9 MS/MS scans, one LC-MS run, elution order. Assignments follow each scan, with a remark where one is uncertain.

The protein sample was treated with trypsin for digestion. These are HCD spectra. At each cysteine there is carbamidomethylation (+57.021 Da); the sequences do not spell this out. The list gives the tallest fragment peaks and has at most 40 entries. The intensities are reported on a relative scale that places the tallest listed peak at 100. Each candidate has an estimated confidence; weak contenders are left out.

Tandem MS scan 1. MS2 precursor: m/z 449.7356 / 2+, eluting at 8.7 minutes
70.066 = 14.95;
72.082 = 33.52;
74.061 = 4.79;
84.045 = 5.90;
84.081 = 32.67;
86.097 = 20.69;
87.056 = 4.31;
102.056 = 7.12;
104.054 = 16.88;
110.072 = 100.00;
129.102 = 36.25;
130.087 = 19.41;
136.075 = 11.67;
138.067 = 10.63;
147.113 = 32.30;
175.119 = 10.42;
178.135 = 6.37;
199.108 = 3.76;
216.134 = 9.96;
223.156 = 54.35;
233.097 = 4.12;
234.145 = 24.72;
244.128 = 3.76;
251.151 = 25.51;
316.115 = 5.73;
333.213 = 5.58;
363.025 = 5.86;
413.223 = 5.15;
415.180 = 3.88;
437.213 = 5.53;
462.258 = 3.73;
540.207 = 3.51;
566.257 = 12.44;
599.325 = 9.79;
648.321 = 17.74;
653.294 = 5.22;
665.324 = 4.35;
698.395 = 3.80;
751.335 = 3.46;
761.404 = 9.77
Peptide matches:
1. HIADEVSK | 0.99
PTMs: none; Formula: C38H63N11O14; Order not shown by the fragments: A3-D4
Peak annotations: 147.113 [y1] | 234.145 [y2] | 333.213 [y3] | 462.258 [y4] | 648.321 [y6] | 761.404 [y7] | 251.151 [b2] | 437.213 [b4] | 566.257 [b5] | 665.324 [b6] | 129.102 [y1-H2O] | 130.087 [y1-NH3] | 216.134 [y2-H2O] | 223.156 [a2] | 316.115 [int ADE] | 415.180 [int ADEV] | 72.082 [imm. V] | 84.045 [imm. E-H2O] | 84.081 [imm. K-NH3] | 86.097 [imm. L/I] | 102.056 [imm. E] | 110.072 [imm. H]

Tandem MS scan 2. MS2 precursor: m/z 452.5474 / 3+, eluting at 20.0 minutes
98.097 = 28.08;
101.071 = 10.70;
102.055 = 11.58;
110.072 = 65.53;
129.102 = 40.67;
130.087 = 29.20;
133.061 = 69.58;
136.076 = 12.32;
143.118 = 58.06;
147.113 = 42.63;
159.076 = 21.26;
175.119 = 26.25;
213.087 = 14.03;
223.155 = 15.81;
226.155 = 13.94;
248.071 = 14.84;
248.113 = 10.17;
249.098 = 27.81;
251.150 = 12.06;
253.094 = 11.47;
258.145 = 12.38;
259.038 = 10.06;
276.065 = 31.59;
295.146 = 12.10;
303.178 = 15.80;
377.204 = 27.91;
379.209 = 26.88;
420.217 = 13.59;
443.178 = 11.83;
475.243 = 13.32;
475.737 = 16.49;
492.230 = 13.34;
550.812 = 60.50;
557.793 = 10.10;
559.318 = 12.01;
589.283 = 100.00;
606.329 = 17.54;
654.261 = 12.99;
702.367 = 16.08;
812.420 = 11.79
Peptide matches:
1. DCIQHIPDTEK | 0.99
PTMs: only the fixed ones; Formula: C56H90N16O21S; Order not shown by the fragments: D1-C2, I3-Q4, T9-E10
Peak annotations: 147.113 [y1] | 377.204 [y3] | 492.230 [y4] | 589.283 [y5] | 295.146 [y5 2+] | 702.367 [y6] | 420.217 [y7 2+] | 276.065 [b2] | 654.261 [b5] | 129.102 [y1-H2O] | 130.087 [y1-NH3] | 258.145 [y2-H2O] | 475.243 [y8-H2O 2+] | 475.737 [y8-NH3 2+] | 248.071 [a2] | 213.087 [int PD] | 223.155 [int HI-CO] | 251.150 [int HI] | 379.209 [int IQH] | 443.178 [int PDTE] | 101.071 [imm. Q] | 102.055 [imm. E] | 110.072 [imm. H]

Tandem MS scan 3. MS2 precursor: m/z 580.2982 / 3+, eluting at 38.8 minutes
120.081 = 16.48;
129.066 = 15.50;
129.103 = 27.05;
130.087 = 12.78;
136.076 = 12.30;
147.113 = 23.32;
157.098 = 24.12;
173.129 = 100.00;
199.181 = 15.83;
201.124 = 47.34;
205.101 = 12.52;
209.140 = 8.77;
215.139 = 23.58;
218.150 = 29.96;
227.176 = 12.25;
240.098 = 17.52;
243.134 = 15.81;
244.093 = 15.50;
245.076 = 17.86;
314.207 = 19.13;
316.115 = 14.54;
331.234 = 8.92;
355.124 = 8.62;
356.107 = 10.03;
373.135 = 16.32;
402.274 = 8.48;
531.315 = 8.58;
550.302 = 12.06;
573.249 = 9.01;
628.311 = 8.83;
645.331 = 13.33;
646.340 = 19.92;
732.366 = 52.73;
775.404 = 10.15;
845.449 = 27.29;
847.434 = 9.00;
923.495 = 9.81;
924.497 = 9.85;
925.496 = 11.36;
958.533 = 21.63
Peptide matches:
1. LEQLGLAHEEIMNNK | 0.60
Peak annotations: 147.113 [y1] | 628.311 [y11 2+] | 243.134 [b2] | 129.103 [y1-H2O] | 130.087 [y1-NH3] | 845.449 [b8-NH3] | 215.139 [a2]

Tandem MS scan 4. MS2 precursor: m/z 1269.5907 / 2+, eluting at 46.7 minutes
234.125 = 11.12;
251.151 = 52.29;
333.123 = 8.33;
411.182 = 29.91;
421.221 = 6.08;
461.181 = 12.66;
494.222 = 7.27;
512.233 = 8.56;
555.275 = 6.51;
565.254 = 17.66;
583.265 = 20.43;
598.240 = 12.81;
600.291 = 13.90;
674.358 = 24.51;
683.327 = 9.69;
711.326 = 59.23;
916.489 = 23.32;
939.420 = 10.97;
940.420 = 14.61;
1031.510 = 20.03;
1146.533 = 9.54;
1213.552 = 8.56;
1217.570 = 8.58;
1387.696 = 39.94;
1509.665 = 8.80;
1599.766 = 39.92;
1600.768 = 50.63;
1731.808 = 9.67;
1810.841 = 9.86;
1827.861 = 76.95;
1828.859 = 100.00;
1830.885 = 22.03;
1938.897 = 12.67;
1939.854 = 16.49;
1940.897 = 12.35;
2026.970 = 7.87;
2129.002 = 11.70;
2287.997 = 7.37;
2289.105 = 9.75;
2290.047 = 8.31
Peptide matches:
1. LHCTAQPMPDGLADDIEGGTVNAR | 0.99
PTMs: only the fixed ones; Formula: C104H168N32O38S2; Order not shown by the fragments: L1-H2, P7-M8, P9-D10, G11-L12, I16-E17, G18-R24
Peak annotations: 674.358 [y7] | 916.489 [y9] | 1031.510 [y10] | 1146.533 [y11] | 1217.570 [y12] | 1387.696 [y14] | 1599.766 [y16] | 1827.861 [y18] | 2026.970 [y20] | 2287.997 [y22] | 251.151 [b2] | 411.182 [b3] | 512.233 [b4] | 583.265 [b5] | 711.326 [b6] | 939.420 [b8] | 600.291 [y12-H2O 2+] | 1810.841 [y18-NH3] | 1938.897 [y19-NH3] | 494.222 [b4-H2O] | 565.254 [b5-H2O] | 555.275 [a5] | 683.327 [a6] | 333.123 [int CTA] | 461.181 [int CTAQ] | 1600.768 [y16 iso1] | 1828.859 [y18 iso1]

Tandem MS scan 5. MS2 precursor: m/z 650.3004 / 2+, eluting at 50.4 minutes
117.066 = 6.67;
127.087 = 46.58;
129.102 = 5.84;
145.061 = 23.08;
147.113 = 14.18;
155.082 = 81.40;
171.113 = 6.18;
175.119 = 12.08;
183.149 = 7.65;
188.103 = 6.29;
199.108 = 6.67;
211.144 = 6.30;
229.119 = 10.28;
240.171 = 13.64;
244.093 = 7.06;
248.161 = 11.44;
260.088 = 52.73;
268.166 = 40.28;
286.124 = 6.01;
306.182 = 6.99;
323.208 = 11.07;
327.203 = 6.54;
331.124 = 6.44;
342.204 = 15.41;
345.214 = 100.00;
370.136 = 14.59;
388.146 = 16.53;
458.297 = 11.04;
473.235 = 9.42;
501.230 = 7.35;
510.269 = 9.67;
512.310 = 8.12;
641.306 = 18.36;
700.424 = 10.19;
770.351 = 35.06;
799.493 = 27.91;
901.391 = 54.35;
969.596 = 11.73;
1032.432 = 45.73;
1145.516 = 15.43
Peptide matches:
1. GPLMMEMATYR | 0.99
PTMs: none; Formula: C55H90N14O16S3; Order not shown by the fragments: G1-P2, A8-Y10
Peak annotations: 175.119 [y1] | 510.269 [y4] | 641.306 [y5] | 770.351 [y6] | 901.391 [y7] | 1032.432 [y8] | 1145.516 [y9] | 155.082 [b2] | 268.166 [b3] | 127.087 [a2] | 240.171 [a3] | 183.149 [int PL-CO] | 211.144 [int PL]

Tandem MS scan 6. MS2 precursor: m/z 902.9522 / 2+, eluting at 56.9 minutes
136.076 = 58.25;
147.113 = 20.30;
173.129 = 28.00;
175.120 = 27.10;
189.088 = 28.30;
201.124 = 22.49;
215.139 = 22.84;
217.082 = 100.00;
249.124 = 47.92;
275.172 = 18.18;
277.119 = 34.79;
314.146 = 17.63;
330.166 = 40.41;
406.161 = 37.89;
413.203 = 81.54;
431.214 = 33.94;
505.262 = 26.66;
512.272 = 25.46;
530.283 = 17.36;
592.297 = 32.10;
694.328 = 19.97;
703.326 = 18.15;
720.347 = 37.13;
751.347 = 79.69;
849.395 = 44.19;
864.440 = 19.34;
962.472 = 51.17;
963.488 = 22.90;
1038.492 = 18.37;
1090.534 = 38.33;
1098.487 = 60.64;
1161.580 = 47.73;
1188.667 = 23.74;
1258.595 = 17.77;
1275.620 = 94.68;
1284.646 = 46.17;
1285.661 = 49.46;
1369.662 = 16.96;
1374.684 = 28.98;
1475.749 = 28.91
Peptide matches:
1. SEITVNAQLEQSTEQK | 0.99
PTMs: none; Formula: C74H125N21O31; Order not shown by the fragments: S1-E2, T13-E14
Peak annotations: 147.113 [y1] | 275.172 [y2] | 505.262 [y4] | 592.297 [y5] | 720.347 [y6] | 849.395 [y7] | 962.472 [y8] | 1090.534 [y9] | 1161.580 [y10] | 1275.620 [y11] | 1374.684 [y12] | 217.082 [b2] | 330.166 [b3] | 431.214 [b4] | 530.283 [b5] | 703.326 [y6-NH3] | 1258.595 [y11-NH3] | 413.203 [b4-H2O] | 512.272 [b5-H2O] | 189.088 [a2] | 173.129 [int TV-CO] | 201.124 [int TV] | 215.139 [int IT] | 314.146 [int NAQ]

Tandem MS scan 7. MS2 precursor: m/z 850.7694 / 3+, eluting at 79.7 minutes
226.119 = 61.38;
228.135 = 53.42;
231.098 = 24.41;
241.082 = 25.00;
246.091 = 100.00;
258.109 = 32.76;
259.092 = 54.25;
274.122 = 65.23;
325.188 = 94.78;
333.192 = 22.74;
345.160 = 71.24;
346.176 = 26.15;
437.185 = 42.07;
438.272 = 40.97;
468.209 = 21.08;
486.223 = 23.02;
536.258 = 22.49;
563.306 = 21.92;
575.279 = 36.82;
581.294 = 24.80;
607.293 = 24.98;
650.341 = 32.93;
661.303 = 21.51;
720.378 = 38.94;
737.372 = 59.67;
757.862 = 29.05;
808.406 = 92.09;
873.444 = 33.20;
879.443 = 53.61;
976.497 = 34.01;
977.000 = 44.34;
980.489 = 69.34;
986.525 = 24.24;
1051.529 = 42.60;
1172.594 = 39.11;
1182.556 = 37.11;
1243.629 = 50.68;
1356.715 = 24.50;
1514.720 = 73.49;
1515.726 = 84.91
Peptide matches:
1. EEINLPQVIPHNMQEFVAQWK | 0.90
PTMs: none; Formula: C116H176N30O33S; Order not shown by the fragments: I3-N4, P6-I9, P10-Q19, W20-K21
Peak annotations: 333.192 [y2] | 1514.720 [y12] | 757.862 [y12 2+] | 976.497 [y16 2+] | 259.092 [b2] | 486.223 [b4] | 575.279 [y9-NH3 2+] | 241.082 [b2-H2O] | 468.209 [b4-H2O] | 581.294 [b5-H2O] | 231.098 [a2] | 325.188 [int NLP] | 438.272 [int INLP] | 977.000 [y16 2+ iso1] | 1515.726 [y12 iso1]
Further peaks fit a co-eluting peptide: LCYVALDFEQEMATAASSSSLEK, 3+, precursor 850.73. Ions: 274.122 [b2] | 437.185 [b3] | 536.258 [b4] | 563.306 [y5] | 607.293 [b5] | 720.378 [b6] | 737.372 [y7] | 808.406 [y8] | 879.443 [y9] | 980.489 [y10] | 1051.529 [y11]

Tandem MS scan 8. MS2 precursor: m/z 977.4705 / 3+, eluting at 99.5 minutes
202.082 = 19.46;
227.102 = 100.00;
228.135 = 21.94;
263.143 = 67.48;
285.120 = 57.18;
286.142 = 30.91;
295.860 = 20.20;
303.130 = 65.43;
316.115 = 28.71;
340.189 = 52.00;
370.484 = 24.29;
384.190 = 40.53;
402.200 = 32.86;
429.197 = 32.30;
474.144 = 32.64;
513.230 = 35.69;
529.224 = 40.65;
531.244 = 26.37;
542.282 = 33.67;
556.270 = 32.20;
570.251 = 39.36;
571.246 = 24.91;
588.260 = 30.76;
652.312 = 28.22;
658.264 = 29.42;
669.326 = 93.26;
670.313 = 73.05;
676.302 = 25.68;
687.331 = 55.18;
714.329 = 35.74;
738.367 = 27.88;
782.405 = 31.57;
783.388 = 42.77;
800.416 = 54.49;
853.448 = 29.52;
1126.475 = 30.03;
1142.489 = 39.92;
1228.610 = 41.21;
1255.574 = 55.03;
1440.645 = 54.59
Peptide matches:
1. SNTVEGVIAEDLPELSELNEDDLNALM | 0.90
PTMs: none; Formula: C123H200N30O50S; Order not shown by the fragments: S1-N2, A9-L12, P13-A25, L26-M27
Peak annotations: 263.143 [y2] | 202.082 [b2] | 303.130 [b3] | 402.200 [b4] | 531.244 [b5] | 588.260 [b6] | 687.331 [b7] | 800.416 [b8] | 1228.610 [b12] | 285.120 [b3-H2O] | 384.190 [b4-H2O] | 513.230 [b5-H2O] | 570.251 [b6-H2O] | 669.326 [b7-H2O] | 782.405 [b8-H2O] | 783.388 [b8-NH3] | 853.448 [b9-H2O] | 227.102 [int PE] | 228.135 [int LN] | 286.142 [int VEG] | 316.115 [int AED] | 340.189 [int LPE] | 429.197 [int IAED] | 474.144 [int NEDD]

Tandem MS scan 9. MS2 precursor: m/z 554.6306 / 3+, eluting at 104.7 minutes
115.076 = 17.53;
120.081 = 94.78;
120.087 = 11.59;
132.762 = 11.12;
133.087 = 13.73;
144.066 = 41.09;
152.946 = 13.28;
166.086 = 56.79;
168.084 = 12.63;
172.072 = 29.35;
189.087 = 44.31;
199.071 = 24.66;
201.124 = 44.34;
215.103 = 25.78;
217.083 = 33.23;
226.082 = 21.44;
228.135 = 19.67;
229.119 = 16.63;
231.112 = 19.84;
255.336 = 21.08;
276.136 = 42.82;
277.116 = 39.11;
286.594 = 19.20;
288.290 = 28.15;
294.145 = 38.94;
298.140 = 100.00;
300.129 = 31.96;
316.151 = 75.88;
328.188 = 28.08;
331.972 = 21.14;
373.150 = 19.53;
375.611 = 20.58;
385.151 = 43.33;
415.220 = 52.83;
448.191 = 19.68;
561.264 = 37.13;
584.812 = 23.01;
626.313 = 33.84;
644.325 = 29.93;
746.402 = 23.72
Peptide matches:
1. DTVVQTLVDLLGNQF | 0.90
PTMs: none; Formula: C74H120N18O25; Order not shown by the fragments: D1-T2, Q5-T6, L7-N13
Peak annotations: 166.086 [y1] | 294.145 [y2] | 217.083 [b2] | 316.151 [b3] | 415.220 [b4] | 644.325 [b6] | 276.136 [y2-H2O] | 277.116 [y2-NH3] | 561.264 [y5-NH3] | 199.071 [b2-H2O] | 298.140 [b3-H2O] | 626.313 [b6-H2O] | 189.087 [a2] | 172.072 [int GN] | 201.124 [int TV] | 215.103 [int VD] | 228.135 [int VQ] | 229.119 [int DL] | 300.129 [int GNQ] | 328.188 [int LVD] | 120.081 [imm. F]